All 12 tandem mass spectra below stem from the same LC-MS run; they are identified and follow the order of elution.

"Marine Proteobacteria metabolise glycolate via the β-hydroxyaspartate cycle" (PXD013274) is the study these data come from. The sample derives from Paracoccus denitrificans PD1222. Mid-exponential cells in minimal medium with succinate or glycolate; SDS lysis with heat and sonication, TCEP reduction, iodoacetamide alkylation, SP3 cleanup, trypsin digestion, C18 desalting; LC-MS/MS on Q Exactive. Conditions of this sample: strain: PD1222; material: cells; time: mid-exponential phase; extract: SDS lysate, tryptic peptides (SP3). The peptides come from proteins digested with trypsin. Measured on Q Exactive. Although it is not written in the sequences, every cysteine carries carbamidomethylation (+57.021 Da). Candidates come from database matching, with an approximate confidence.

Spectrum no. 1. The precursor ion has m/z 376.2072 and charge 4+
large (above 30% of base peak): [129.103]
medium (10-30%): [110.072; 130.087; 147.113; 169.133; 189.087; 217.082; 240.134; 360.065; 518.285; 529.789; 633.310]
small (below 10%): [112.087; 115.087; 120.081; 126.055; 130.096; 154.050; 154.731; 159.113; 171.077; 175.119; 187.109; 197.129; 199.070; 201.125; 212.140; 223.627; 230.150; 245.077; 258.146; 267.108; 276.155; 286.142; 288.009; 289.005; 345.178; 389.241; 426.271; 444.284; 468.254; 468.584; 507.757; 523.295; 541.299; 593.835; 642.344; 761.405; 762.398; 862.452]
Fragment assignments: y1-H2O = 129.103; y1-NH3 = 130.087; y1 = 147.113; a2 = 159.113; b2 = 187.109; y2-H2O = 258.146; y2 = 276.155; int(SEK) = 345.178; y3 = 389.241; int(KPVT) = 426.271; y12^3+ = 468.254; y4 = 518.285; b5-H2O = 523.295; y9^2+ = 529.789; b5 = 541.299; y10^2+ = 593.835; y5 = 633.310; y6 = 761.405; y7 = 862.452
Peptide candidates:
* VSEKPVTKDELEK [very high, 99%]
Modified residues: none; Protein: Trigger factor (tig, A1B0F4); Organism: Paracoccus denitrificans; Neutral mass: 1500.800 Da

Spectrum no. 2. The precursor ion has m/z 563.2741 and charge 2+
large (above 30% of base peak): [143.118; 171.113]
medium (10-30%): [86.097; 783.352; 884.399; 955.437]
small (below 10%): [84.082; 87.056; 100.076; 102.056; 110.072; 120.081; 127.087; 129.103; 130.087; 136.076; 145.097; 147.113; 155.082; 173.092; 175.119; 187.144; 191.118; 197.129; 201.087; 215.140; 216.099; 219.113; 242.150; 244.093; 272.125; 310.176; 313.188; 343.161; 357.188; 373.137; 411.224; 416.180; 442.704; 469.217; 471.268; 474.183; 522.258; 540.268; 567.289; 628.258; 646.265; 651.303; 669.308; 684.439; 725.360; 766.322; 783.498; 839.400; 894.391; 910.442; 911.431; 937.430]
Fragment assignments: Imm-K-NH3 = 84.082; Imm-L/I = 86.097; Imm-N = 87.056; Imm-E = 102.056; y1-H2O = 129.103; y1-NH3 = 130.087; Imm-Y = 136.076; a2 = 143.118; int(AT-CO) = 145.097; y1 = 147.113; int(AT-H2O) = 155.082; b2 = 171.113; int(AT) = 173.092; int(TN) = 216.099; b3 = 242.150; int(NE) = 244.093; y2 = 310.176; int(NEE) = 373.137; y3 = 411.224; int(ATNE) = 416.180; y7^2+ = 442.704; y8-H2O^2+ = 469.217; int(TNEE) = 474.183; y4-H2O = 522.258; y4 = 540.268; y5-H2O = 651.303; y5 = 669.308; y6-NH3 = 766.322; y6 = 783.352; y7 = 884.399; y8-H2O = 937.430; y8 = 955.437
Peptide candidates:
* GIATNEETYK [very high, 99%]
Modified residues: none; Protein: 3-hydroxyacyl-CoA dehydrogenase (Pden_2552, A1B545); Organism: Paracoccus denitrificans; Neutral mass: 1124.534 Da

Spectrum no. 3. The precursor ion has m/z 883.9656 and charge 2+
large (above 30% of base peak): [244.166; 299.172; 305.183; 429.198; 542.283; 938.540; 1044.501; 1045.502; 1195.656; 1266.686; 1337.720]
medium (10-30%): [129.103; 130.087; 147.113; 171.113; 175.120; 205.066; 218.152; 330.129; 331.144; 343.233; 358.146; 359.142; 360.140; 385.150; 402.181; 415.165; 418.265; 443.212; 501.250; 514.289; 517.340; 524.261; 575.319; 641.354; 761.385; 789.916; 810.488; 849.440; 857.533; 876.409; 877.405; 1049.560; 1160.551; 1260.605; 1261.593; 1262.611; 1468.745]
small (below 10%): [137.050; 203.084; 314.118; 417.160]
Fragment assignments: y1-H2O = 129.103; y1-NH3 = 130.087; y1 = 147.113; b2 = 171.113; int(MA) = 203.084; y2 = 218.152; b3 = 299.172; y3 = 305.183; int(AQM) = 331.144; int(AQMA) = 402.181; y4 = 418.265; b5 = 501.250; y5 = 517.340; y16-H2O^2+ = 789.916; y8 = 810.488; y10 = 938.540; y11-NH3 = 1049.560; y12 = 1195.656; y13 = 1266.686; y14 = 1337.720; y15 = 1468.745
Peptide candidates:
* VAQMAAEQGAGHVVISAK [very high, 99%]
Modified residues: none; Protein: Ribosome-binding ATPase YchF (ychF, A1AYV4); Organism: Paracoccus denitrificans; Neutral mass: 1765.917 Da

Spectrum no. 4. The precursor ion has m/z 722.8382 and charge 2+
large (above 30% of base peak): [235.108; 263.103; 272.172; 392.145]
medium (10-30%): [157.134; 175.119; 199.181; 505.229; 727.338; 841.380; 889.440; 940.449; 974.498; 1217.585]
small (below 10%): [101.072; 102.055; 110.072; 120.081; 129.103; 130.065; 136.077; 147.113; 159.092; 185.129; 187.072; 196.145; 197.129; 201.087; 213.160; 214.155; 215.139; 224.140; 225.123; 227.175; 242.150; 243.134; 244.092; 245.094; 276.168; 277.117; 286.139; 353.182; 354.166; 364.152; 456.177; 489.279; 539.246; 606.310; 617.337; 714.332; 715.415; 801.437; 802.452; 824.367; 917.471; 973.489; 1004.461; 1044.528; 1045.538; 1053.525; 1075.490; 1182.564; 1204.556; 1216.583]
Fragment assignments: Imm-E = 102.055; Imm-F = 120.081; y1 = 175.119; int(IV) = 213.160; int(EI-CO) = 215.139; int(EI-H2O) = 225.123; a2 = 235.108; int(EI) = 243.134; int(EN) = 244.092; b2-H2O = 245.094; b2 = 263.103; y2 = 272.172; int(FE) = 277.117; a3 = 364.152; b3 = 392.145; b4 = 505.229; prec-NH3^2+ = 714.332; y6 = 727.338; y7 = 841.380; y8 = 940.449; y9 = 1053.525
Peptide candidates:
* DFEIVNPENDPR [very high, 99%]
Modified residues: none; Protein: Malate dehydrogenase (Oxaloacetate-decarboxylating) (NADP(+))., Phosphate acetyltransferase (Pden_2224, A1B472); Organism: Paracoccus denitrificans; Neutral mass: 1443.662 Da

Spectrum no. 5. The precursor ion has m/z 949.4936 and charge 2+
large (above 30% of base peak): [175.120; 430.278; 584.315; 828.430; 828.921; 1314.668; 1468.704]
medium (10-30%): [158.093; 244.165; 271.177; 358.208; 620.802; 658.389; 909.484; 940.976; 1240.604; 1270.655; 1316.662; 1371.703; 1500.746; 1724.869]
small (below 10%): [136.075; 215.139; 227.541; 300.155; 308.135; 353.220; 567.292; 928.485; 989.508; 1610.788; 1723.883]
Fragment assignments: y1-NH3 = 158.093; y1 = 175.120; a2 = 215.139; y2-NH3 = 271.177; y4 = 430.278; b5-NH3 = 567.292; b5 = 584.315; b11^2+ = 620.802; y6 = 658.389; y15^2+ = 828.430; b8 = 909.484; prec-NH3^2+ = 940.976; y9 = 989.508; b11 = 1240.604; y12 = 1314.668; b13 = 1468.704; b15 = 1610.788; b16 = 1723.883
Peptide candidates:
* LEQGRPVEMAEVEAALR [high, 90%]
Modified residues: none; Protein: PhoH-like protein (Pden_3692, A1B8B5); Organism: Paracoccus denitrificans; Neutral mass: 1896.973 Da
Probable co-eluting peptide: EIGVETGGSNVQWAINPK [z=2] - y2 = 244.165; b3 = 300.155; y3 = 358.208; y12 = 1270.655; y13 = 1371.703; y14 = 1500.746

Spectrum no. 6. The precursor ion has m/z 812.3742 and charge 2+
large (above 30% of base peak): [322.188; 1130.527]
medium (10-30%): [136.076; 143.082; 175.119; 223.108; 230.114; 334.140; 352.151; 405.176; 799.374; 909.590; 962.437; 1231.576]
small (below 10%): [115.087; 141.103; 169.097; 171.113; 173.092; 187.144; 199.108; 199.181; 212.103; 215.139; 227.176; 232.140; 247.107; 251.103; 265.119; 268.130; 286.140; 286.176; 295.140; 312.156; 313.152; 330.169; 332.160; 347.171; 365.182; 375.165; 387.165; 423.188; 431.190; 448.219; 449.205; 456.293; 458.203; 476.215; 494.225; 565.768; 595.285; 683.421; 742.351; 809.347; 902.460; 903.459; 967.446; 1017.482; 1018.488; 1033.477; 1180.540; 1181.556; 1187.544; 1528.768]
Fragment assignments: a2 = 115.087; Imm-Y = 136.076; int(PA-CO) = 141.103; b2 = 143.082; int(PA) = 169.097; int(TP-CO) = 171.113; y1 = 175.119; int(TP) = 199.108; b3-H2O = 212.103; int(SY-CO) = 223.108; b3 = 230.114; int(YT-H2O) = 247.107; int(SY) = 251.103; int(YT) = 265.119; y2 = 322.188; int(PAY) = 332.160; int(ADF) = 334.140; int(SYT) = 352.151; b4-H2O = 375.165; int(ASYT) = 423.188; int(SYTP) = 449.205; b5-H2O = 476.215; b5 = 494.225; y10^2+ = 565.768; y5 = 595.285; y6 = 742.351; y7 = 799.374; y8 = 962.437; y9 = 1033.477; y10 = 1130.527; b12 = 1187.544; y11 = 1231.576
Peptide candidates:
* AASYTPAYGFSADFR [very high, 99%]
Modified residues: none; Protein: Polysaccharide export protein (Pden_1559, A1B2B5); Organism: Paracoccus denitrificans; Neutral mass: 1622.734 Da

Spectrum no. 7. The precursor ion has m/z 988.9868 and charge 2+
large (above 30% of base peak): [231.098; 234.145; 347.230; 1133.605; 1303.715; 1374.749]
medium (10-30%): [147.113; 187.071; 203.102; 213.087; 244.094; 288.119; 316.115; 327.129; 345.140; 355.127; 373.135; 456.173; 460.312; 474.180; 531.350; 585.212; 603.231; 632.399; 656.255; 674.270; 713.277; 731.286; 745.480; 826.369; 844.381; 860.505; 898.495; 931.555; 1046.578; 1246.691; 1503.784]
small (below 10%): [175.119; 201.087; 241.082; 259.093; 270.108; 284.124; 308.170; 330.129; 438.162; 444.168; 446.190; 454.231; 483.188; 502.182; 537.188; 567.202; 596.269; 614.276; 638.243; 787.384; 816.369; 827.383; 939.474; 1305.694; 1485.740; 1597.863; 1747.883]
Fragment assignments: y1 = 147.113; int(EG) = 187.071; int(EA) = 201.087; a2 = 203.102; b2-H2O = 213.087; b2 = 231.098; y2 = 234.145; int(EE-H2O) = 241.082; int(EGG) = 244.094; int(EE) = 259.093; b3-H2O = 270.108; b3 = 288.119; int(GEE) = 316.115; b4-H2O = 327.129; int(EEA) = 330.129; b4 = 345.140; y3 = 347.230; int(EGGE) = 373.135; a5 = 446.190; b5-H2O = 456.173; y4 = 460.312; b5 = 474.180; y5 = 531.350; b6-H2O = 585.212; b6 = 603.231; y6 = 632.399; b7-H2O = 656.255; b7 = 674.270; b8-H2O = 713.277; b8 = 731.286; y7 = 745.480; b9-H2O = 826.369; b9 = 844.381; y8 = 860.505; y9 = 931.555; y10 = 1046.578; y11 = 1133.605; y12 = 1246.691; y13 = 1303.715; y14 = 1374.749; y15 = 1503.784
Peptide candidates:
* TEGGEEAGLSDADLTAILSK [very high, 99%]
Modified residues: none; Protein: GatB/Yqey domain protein (Pden_2164, A1B412); Organism: Paracoccus denitrificans; Neutral mass: 1975.959 Da

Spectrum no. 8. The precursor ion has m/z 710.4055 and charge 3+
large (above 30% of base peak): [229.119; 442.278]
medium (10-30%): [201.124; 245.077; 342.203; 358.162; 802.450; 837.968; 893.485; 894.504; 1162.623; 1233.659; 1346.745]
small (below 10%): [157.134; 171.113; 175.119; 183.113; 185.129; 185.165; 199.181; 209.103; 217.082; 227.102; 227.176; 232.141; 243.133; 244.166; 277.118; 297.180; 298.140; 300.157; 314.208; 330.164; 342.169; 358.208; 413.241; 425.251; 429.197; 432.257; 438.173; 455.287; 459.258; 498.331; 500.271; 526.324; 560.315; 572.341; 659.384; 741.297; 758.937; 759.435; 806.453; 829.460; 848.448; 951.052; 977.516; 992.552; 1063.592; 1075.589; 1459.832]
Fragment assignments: int(LA-CO) = 157.134; int(IG) = 171.113; y1 = 175.119; int(LA) = 185.129; int(LL-CO) = 199.181; a2 = 201.124; int(LL) = 227.176; b2 = 229.119; a3 = 314.208; b3 = 342.203; y4-NH3 = 425.251; y4 = 442.278; b4 = 455.287; a5 = 498.331; b5 = 526.324; y15^2+ = 758.937; y15^2+ iso1 = 759.435; y16^2+ = 802.450; y17-NH3^2+ = 829.460; y17^2+ = 837.968; y18^2+ = 894.504; y19^2+ = 951.052; b15 = 1459.832
Peptide candidates:
* DLLLASPAGPRPTIGLDPGIR [high, 90%]
Modified residues: none; Protein: Small ribosomal subunit protein bS1 (Pden_4458, A1BAH8); Organism: Paracoccus denitrificans; Neutral mass: 2128.195 Da

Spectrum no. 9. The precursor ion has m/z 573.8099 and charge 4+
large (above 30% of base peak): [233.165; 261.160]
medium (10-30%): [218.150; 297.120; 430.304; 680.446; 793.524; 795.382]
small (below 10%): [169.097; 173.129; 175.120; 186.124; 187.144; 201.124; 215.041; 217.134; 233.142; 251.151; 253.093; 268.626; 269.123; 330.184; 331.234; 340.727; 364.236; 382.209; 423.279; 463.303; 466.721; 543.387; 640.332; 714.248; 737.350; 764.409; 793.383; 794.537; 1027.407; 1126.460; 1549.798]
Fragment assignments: y2-NH3 = 201.124; y2 = 218.150; a2 = 233.165; int(IH) = 251.151; int(DH) = 253.093; b2 = 261.160; y3 = 331.234; y6^2+ = 340.727; int(IHL) = 364.236; y4 = 430.304; int(VIHL) = 463.303; y5 = 543.387; y18^3+ = 640.332; y6 = 680.446; y7 = 793.524
Peptide candidates:
* IFISAGDHDMAQNVIHLVLAK [high, 90%]
Modified residues: none; Protein: 3-methylmercaptopropionyl-CoA dehydrogenase (Pden_2868, A1B608); Organism: Paracoccus denitrificans; Neutral mass: 2291.210 Da

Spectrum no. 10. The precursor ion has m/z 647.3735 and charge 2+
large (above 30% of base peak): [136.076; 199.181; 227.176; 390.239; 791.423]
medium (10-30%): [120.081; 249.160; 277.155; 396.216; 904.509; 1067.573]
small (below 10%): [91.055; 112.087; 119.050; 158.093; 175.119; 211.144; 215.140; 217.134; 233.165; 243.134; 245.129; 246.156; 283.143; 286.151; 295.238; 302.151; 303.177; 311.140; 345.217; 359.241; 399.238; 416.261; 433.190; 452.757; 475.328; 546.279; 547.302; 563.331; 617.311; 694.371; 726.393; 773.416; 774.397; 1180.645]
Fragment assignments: Imm-R-NH3 = 112.087; Imm-F = 120.081; Imm-Y = 136.076; y1-NH3 = 158.093; y1 = 175.119; a2 = 199.181; int(LP) = 211.144; int(PF-CO) = 217.134; b2 = 227.176; int(PF) = 245.129; y2 = 246.156; int(LY-CO) = 249.160; int(LY) = 277.155; int(PFG) = 302.151; y3 = 359.241; b3 = 390.239; y7^2+ = 396.216; int(PFGM) = 433.190; y8^2+ = 452.757; int(PFGMI) = 546.279; y5 = 547.302; int(PFGMIA) = 617.311; y6 = 694.371; y7-NH3 = 774.397; y7 = 791.423; y8 = 904.509; y9 = 1067.573; y10 = 1180.645
Peptide candidates:
* LLYLPFGMIAR [high, 95%]
Modified residues: none; Protein: Sulfotransferase (Pden_2009, A1B3K7); Organism: Paracoccus denitrificans; Neutral mass: 1292.732 Da

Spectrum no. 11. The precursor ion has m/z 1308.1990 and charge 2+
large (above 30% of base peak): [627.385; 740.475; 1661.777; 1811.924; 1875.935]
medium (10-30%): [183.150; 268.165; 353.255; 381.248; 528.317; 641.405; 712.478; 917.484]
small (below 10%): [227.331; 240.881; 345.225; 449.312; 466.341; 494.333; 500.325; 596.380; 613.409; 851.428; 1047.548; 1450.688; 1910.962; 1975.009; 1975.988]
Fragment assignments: b3 = 268.165; y3 = 345.225; a4 = 353.255; b4 = 381.248; a5 = 466.341; b5 = 494.333; a6 = 613.409; b6 = 641.405; a7 = 712.478; b7 = 740.475; y7 = 851.428; y9 = 1047.548; y17-CH4SO = 1811.924; y17 = 1875.935; y18 = 1975.009
Peptide candidates:
* LGPILFVPGANTLM[Oxidation]QPVYVEDVAR [high, 90%]
Modified residues: oxidation on M14; Protein: NAD-dependent epimerase/dehydratase (Pden_0492, A1AZB0); Organism: Paracoccus denitrificans; Neutral mass: 2614.383 Da

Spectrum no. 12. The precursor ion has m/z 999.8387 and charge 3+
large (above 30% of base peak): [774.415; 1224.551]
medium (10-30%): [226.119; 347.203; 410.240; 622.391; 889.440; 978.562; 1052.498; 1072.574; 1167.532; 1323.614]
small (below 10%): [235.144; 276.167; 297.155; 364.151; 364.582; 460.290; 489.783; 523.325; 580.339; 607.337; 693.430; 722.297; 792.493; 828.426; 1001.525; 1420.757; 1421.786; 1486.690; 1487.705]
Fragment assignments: int(PQ) = 226.119; y2 = 276.167; int(PQA) = 297.155; y3 = 347.203; int(YAE) = 364.151; int(PQAI) = 410.240; y4 = 460.290; int(PQAIL) = 523.325; b6 = 580.339; int(PQAILV) = 622.391; b7 = 693.430; y8 = 774.415; b8 = 792.493; y9 = 889.440; y10 = 1052.498; y11 = 1167.532; y12 = 1224.551; y13 = 1323.614; y14 = 1486.690; y14 iso1 = 1487.705
Peptide candidates:
* AVPQAILVVDAAYAEYVGDYDGGAELATR [high, 90%]
Modified residues: none; Protein: Histidinol-phosphate aminotransferase (hisC, Q51687); Organism: Paracoccus denitrificans; Neutral mass: 2996.494 Da